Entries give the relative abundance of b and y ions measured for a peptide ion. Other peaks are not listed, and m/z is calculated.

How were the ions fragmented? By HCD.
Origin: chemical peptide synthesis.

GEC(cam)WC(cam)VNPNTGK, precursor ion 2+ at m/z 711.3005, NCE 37
mass=147.113;height=20 "y1+"
mass=187.071;height=18 "b2+"
mass=204.134;height=15 "y2+"
mass=305.182;height=31 "y3+"
mass=347.102;height=47 "b3+"
mass=419.225;height=9 "y4+"
mass=516.278;height=100 "y5+"
mass=630.321;height=39 "y6+"
mass=729.389;height=19 "y7+"
mass=889.420;height=33 "y8+"
mass=1075.499;height=8 "y9+"

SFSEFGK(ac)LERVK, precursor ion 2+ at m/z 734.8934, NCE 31
mass=147.113;height=10 "y1+"
mass=235.108;height=46 "b2+"
mass=246.181;height=5 "y2+"
mass=322.140;height=17 "b3+"
mass=402.282;height=21 "y3+"
mass=407.761;height=2 "y6++"
mass=436.272;height=5 "y7++"
mass=451.182;height=9 "b4+"
mass=509.806;height=27 "y8++"
mass=531.325;height=21 "y4+"
mass=534.256;height=2 "b9++"
mass=574.327;height=15 "y9++"
mass=598.251;height=2 "b5+"
mass=612.306;height=4 "b10++"
mass=617.843;height=70 "y10++"
mass=644.409;height=31 "y5+"
mass=655.272;height=1 "b6+"
mass=691.377;height=19 "y11++"
mass=814.515;height=17 "y6+"
mass=825.378;height=2 "b7+"
mass=871.536;height=100 "y7+"
mass=938.462;height=1 "b8+"
mass=1018.604;height=81 "y8+"
mass=1147.647;height=27 "y9+"
mass=1223.605;height=7 "b10+"
mass=1234.679;height=67 "y10+"
mass=1322.674;height=6 "b11+"

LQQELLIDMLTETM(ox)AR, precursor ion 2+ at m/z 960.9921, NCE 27
mass=175.119;height=4 "y1+"
mass=242.150;height=32 "b2+"
mass=246.156;height=7 "y2+"
mass=370.208;height=17 "b3+"
mass=393.191;height=8 "y3+"
mass=494.239;height=19 "y4+"
mass=499.251;height=32 "b4+"
mass=612.335;height=32 "b5+"
mass=623.282;height=15 "y5+"
mass=724.329;height=39 "y6+"
mass=725.419;height=31 "b6+"
mass=837.413;height=26 "y7+"
mass=838.503;height=14 "b7+"
mass=840.421;height=6 "y14++"
mass=904.450;height=9 "y15++"
mass=953.530;height=8 "b8+"
mass=968.454;height=30 "y8+"
mass=1083.481;height=100 "y9+"
mass=1196.565;height=92 "y10+"
mass=1309.649;height=58 "y11+"
mass=1422.733;height=24 "y12+"
mass=1551.776;height=16 "y13+"
mass=1679.834;height=13 "y14+"

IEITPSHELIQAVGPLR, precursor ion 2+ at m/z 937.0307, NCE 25
mass=243.134;height=29 "b2+"
mass=442.277;height=29 "y4+"
mass=457.266;height=29 "b4+"
mass=708.902;height=100 "y13++"
mass=740.441;height=14 "y7+"
mass=759.425;height=43 "y14++"
mass=815.967;height=29 "y15++"
mass=1416.796;height=43 "y13+"

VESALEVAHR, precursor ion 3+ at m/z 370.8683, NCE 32
mass=156.593;height=5 "y2++"
mass=175.119;height=52 "y1+"
mass=192.111;height=4 "y3++"
mass=229.118;height=26 "b2+"
mass=241.645;height=5 "y4++"
mass=306.167;height=4 "y5++"
mass=312.178;height=28 "y2+"
mass=316.150;height=3 "b3+"
mass=362.709;height=14 "y6++"
mass=383.215;height=83 "y3+"
mass=387.187;height=3 "b4+"
mass=398.227;height=4 "y7++"
mass=441.743;height=3 "y8++"
mass=482.283;height=100 "y4+"
mass=500.271;height=2 "b5+"
mass=611.326;height=97 "y5+"
mass=724.410;height=38 "y6+"
mass=795.447;height=11 "y7+"
mass=882.479;height=3 "y8+"

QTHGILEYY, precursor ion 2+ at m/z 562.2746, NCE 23
mass=182.081;height=77 "y1+"
mass=345.145;height=67 "y2+"
mass=367.172;height=2 "b3+"
mass=390.206;height=10 "b7++"
mass=424.194;height=2 "b4+"
mass=471.738;height=22 "b8++"
mass=474.187;height=4 "y3+"
mass=537.278;height=10 "b5+"
mass=587.271;height=2 "y4+"
mass=650.362;height=18 "b6+"
mass=700.355;height=1 "y5+"
mass=779.405;height=100 "b7+"
mass=942.468;height=67 "b8+"

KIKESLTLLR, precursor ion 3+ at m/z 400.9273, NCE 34
mass=175.119;height=37 "y1+"
mass=201.147;height=2 "y3++"
mass=242.186;height=6 "b2+"
mass=251.671;height=3 "y4++"
mass=288.203;height=43 "y2+"
mass=350.224;height=1 "b6++"
mass=370.281;height=1 "b3+"
mass=400.747;height=2 "b7++"
mass=401.287;height=71 "y3+"
mass=480.298;height=8 "y8++"
mass=499.324;height=2 "b4+"
mass=502.335;height=100 "y4+"
mass=536.840;height=2 "y9++"
mass=586.356;height=5 "b5+"
mass=615.419;height=8 "y5+"
mass=699.440;height=2 "b6+"
mass=702.451;height=9 "y6+"
mass=800.488;height=1 "b7+"
mass=831.493;height=9 "y7+"

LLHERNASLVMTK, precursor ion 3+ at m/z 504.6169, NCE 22
mass=227.175;height=12 "b2+"
mass=364.234;height=9 "b3+"
mass=417.733;height=9 "b7++"
mass=461.249;height=6 "b8++"
mass=478.269;height=3 "y4+"
mass=493.277;height=6 "b4+"
mass=517.791;height=6 "b9++"
mass=574.808;height=21 "y10++"
mass=591.353;height=6 "y5+"
mass=632.845;height=6 "b11++"
mass=643.338;height=100 "y11++"
mass=678.385;height=3 "y6+"
mass=683.369;height=3 "b12++"
mass=699.880;height=9 "y12++"

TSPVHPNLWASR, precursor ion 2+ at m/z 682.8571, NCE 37
mass=175.119;height=10 "y1+"
mass=189.087;height=4 "b2+"
mass=262.151;height=2 "y2+"
mass=286.140;height=2 "b3+"
mass=333.188;height=4 "y3+"
mass=385.208;height=2 "b4+"
mass=422.227;height=5 "y7++"
mass=490.757;height=15 "y8++"
mass=519.267;height=4 "y4+"
mass=522.267;height=4 "b5+"
mass=588.817;height=8 "y10++"
mass=632.352;height=6 "y5+"
mass=746.394;height=6 "y6+"
mass=843.447;height=100 "y7+"
mass=980.506;height=17 "y8+"
mass=1032.526;height=4 "b9+"
mass=1079.574;height=6 "y9+"
mass=1176.627;height=6 "y10+"

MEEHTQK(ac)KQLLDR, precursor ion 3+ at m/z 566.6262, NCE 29
mass=175.119;height=36 "y1+"
mass=261.090;height=36 "b2+"
mass=290.146;height=11 "y2+"
mass=322.690;height=6 "y5++"
mass=386.737;height=11 "y6++"
mass=390.133;height=7 "b3+"
mass=403.230;height=25 "y3+"
mass=463.705;height=5 "b7++"
mass=471.790;height=12 "y7++"
mass=516.314;height=49 "y4+"
mass=527.192;height=9 "b4+"
mass=527.753;height=11 "b8++"
mass=535.819;height=6 "y8++"
mass=586.343;height=49 "y9++"
mass=591.782;height=27 "b9++"
mass=628.240;height=6 "b5+"
mass=644.373;height=70 "y5+"
mass=648.324;height=15 "b10++"
mass=654.873;height=73 "y10++"
mass=704.866;height=2 "b11++"
mass=719.394;height=100 "y11++"
mass=756.298;height=12 "b6+"
mass=762.380;height=17 "b12++"
mass=772.468;height=23 "y6+"
mass=783.915;height=99 "y12++"
mass=926.404;height=34 "b7+"
mass=942.573;height=7 "y7+"
mass=1054.499;height=14 "b8+"
mass=1070.632;height=7 "y8+"
mass=1171.679;height=7 "y9+"

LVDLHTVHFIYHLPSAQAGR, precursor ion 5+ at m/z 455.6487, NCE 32
mass=152.092;height=3 "y3++"
mass=175.119;height=27 "y1+"
mass=213.160;height=15 "b2+"
mass=232.140;height=41 "y2+"
mass=303.178;height=100 "y3+"
mass=328.187;height=11 "b3+"
mass=343.683;height=18 "y7++"
mass=431.236;height=20 "y4+"
mass=458.256;height=11 "b8++"
mass=468.754;height=2 "y9++"
mass=492.598;height=6 "b12+++"
mass=502.273;height=12 "y5+"
mass=530.293;height=2 "b13+++"
mass=531.790;height=26 "b9++"
mass=566.302;height=8 "y15+++"
mass=578.330;height=3 "b5+"
mass=588.332;height=13 "b10++"
mass=589.305;height=23 "y6+"
mass=591.654;height=3 "b15+++"
mass=669.864;height=9 "b11++"
mass=679.377;height=3 "b6+"
mass=680.362;height=3 "y12++"
mass=686.358;height=35 "y7+"
mass=738.393;height=23 "b12++"
mass=778.446;height=3 "b7+"
mass=794.935;height=6 "b13++"
mass=799.442;height=4 "y8+"
mass=915.505;height=6 "b8+"
mass=1062.573;height=10 "b9+"
mass=1099.564;height=2 "y10+"
mass=1175.657;height=7 "b10+"
mass=1338.720;height=10 "b11+"

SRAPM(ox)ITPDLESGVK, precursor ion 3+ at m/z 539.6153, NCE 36
mass=147.113;height=13 "y1+"
mass=152.105;height=2 "y3++"
mass=206.619;height=25 "b4++"
mass=244.140;height=6 "b2+"
mass=246.181;height=3 "y2+"
mass=280.136;height=38 "b5++"
mass=303.203;height=8 "y3+"
mass=315.178;height=36 "b3+"
mass=336.679;height=3 "b6++"
mass=387.202;height=39 "b7++"
mass=390.235;height=34 "y4+"
mass=412.230;height=4 "b4+"
mass=422.724;height=21 "y8++"
mass=473.248;height=2 "y9++"
mass=519.277;height=12 "y5+"
mass=559.266;height=78 "b5+"
mass=632.361;height=26 "y6+"
mass=672.350;height=24 "b6+"
mass=747.388;height=21 "y7+"
mass=773.397;height=7 "b7+"
mass=844.441;height=100 "y8+"
mass=945.489;height=5 "y9+"
mass=1058.573;height=1 "y10+"

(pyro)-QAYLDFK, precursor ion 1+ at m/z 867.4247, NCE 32
mass=147.113;height=10 "y1+"
mass=294.181;height=100 "y2+"
mass=346.140;height=14 "b3+"
mass=409.208;height=25 "y3+"
mass=459.224;height=21 "b4+"
mass=522.292;height=9 "y4+"
mass=574.251;height=34 "b5+"
mass=685.356;height=6 "y5+"
mass=721.319;height=2 "b6+"